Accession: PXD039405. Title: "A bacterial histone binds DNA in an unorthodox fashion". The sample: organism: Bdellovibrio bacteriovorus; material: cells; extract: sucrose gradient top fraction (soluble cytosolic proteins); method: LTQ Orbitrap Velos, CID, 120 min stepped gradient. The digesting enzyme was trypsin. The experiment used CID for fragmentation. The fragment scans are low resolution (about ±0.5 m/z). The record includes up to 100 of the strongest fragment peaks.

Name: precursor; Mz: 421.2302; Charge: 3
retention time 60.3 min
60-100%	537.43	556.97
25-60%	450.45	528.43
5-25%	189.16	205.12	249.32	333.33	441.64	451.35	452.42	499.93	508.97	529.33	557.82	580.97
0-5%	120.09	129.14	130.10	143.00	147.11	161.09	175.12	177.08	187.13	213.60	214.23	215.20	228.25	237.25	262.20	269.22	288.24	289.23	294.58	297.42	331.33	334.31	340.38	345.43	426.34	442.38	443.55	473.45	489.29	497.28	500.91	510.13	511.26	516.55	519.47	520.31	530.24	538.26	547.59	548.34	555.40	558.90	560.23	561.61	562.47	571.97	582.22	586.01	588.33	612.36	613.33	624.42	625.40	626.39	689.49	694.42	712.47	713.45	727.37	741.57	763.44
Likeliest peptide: TSGIDVTDVAKR (confidence 99%)
Modified residues: none
Formula: C52H92N16O20
Calculated monoisotopic mass: 1260.6674 Da
Cleavages seen: 8 of 11
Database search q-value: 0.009
Organism: Bdellovibrio bacteriovorus
Ions assigned:
175.12 → y1
473.45 → y4
588.33 → y5
345.43 → y6++
452.42 → y8++
508.97 → y9++
537.43 → y10++
580.97 → y11++
189.16 → b2
528.43 → y10-H2O++
161.09 → a2